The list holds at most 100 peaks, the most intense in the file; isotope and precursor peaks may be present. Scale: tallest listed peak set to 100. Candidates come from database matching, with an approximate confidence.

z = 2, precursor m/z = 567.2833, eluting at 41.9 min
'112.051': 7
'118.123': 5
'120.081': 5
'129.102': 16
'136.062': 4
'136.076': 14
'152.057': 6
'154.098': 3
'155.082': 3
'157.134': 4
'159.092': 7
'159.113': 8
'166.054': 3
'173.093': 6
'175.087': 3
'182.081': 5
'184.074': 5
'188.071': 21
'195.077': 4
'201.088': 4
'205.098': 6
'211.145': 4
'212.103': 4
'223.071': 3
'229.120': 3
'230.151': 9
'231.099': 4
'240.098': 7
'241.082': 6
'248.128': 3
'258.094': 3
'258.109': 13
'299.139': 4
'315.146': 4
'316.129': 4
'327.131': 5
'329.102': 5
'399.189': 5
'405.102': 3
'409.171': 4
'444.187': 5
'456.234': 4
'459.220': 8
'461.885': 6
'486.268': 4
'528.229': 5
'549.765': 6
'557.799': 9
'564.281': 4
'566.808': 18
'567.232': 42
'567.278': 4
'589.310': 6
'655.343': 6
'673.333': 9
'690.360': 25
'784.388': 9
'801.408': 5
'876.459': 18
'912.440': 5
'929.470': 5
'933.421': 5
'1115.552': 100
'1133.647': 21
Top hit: QESVTKQQW [high, 99%]
PTMs: none | Intensity explained: 28% | Cleavages seen: 5 of 8 | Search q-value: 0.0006 | Source protein: Cullin-5 (CUL5, Q93034) | Location: 32-40 | Order taken from the database: Q1-E2, S3-V4, K6-Q7
Fragment annotation:
  690.360 y5
  876.459 y7
  258.109 b2
  784.388 b7-NH3
  673.333 y5-NH3
  240.098 b2-H2O
  159.092 immonium W
  241.082 b2-NH3
  589.310 y4
  655.343 b6-H2O
  205.098 y1
  912.440 b8-NH3
  929.470 b8
  444.187 y3-NH3
  528.229 b5-NH3
  327.131 b3-H2O
  801.408 b7
  486.268 int(TKQQ)
  315.146 y2-H2O
  316.129 y2-NH3
  456.234 b8-H2O(2+)

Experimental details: The sample was sourced from Homo sapiens. Experimental condition: material: primary tumor tissue (sigmoid colon); clinical group: colon adenocarcinoma; extract: HLA class I peptides (W6/32 immunoprecipitation). No protease digestion was performed before the peptides were measured. The mass spectrometer used for acquisition was Orbitrap Ascend.